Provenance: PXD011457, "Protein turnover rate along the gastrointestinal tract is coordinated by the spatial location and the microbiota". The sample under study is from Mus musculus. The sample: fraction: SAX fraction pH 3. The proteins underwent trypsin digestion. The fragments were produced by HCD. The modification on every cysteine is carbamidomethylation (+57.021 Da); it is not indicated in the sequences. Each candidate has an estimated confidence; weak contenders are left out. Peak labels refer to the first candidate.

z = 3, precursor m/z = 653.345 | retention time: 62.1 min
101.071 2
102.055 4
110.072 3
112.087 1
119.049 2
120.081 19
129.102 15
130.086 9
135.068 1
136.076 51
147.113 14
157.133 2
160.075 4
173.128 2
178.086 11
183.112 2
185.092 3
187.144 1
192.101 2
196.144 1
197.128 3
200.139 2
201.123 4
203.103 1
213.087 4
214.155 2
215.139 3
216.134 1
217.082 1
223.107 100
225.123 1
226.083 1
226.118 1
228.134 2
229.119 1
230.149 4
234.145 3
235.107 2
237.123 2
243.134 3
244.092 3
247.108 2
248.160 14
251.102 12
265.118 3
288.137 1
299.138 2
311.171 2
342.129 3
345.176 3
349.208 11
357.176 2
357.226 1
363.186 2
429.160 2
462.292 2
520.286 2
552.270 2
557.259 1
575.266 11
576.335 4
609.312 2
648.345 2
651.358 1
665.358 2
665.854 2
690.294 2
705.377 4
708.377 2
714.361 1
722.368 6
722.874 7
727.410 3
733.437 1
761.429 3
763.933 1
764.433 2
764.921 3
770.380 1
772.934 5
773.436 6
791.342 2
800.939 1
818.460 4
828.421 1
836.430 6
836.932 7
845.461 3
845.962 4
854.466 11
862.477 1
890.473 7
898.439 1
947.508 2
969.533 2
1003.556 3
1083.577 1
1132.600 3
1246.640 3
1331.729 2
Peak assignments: [(101.071, "Imm-Q"), (102.055, "Imm-E"), (112.087, "Imm-R-NH3"), (129.102, "y1-H2O"), (130.086, "y1-NH3"), (136.076, "Imm-Y"), (147.113, "y1"), (173.128, "internal TV-CO"), (183.112, "internal TV-H2O"), (185.092, "internal TT-H2O"), (187.144, "internal LT-CO"), (197.128, "internal LT-H2O"), (200.139, "internal NL-CO"), (201.123, "internal TV"), (203.103, "internal TT"), (215.139, "internal LT"), (223.107, "a2"), (225.123, "internal LE-H2O"), (226.083, "internal EN-H2O"), (228.134, "internal NL"), (230.149, "y2-H2O"), (237.123, "internal YT-CO"), (243.134, "internal LE"), (244.092, "internal EN"), (247.108, "internal YT-H2O"), (248.160, "y2"), (251.102, "b2"), (265.118, "internal YT"), (349.208, "y3"), (357.176, "internal LEN"), (357.226, "internal TVR"), (462.292, "y4"), (520.286, "internal YTVR"), (576.335, "y5"), (705.377, "y6"), (763.933, "y13-H2O^2"), (764.433, "y13-H2O^2 isotope"), (770.380, "b6"), (772.934, "y13^2"), (773.436, "y13^2 isotope"), (818.460, "y7"), (845.461, "y14-H2O^2"), (845.962, "y14-H2O^2 isotope"), (854.466, "y14^2"), (898.439, "b7"), (947.508, "y8")]
Top candidate: SYYTVRQLELENLTTK
Estimated confidence: high
Could also be: none in contention
Modifications: none
Formula: C87H140N22O29
From protein: Tyrosine-protein phosphatase non-receptor type 1 (Ptpn1, P35821)
Precursor neutral mass: 1957.013 Da
Order taken from the database: S1-Y2, T4-R6
Probable co-eluting peptide: TNRNSPNYRLINIDFTDPDESK (4+, m/z 653.07): y2 234.145, y3 363.186, y5 575.266, y6 690.294, y7 791.342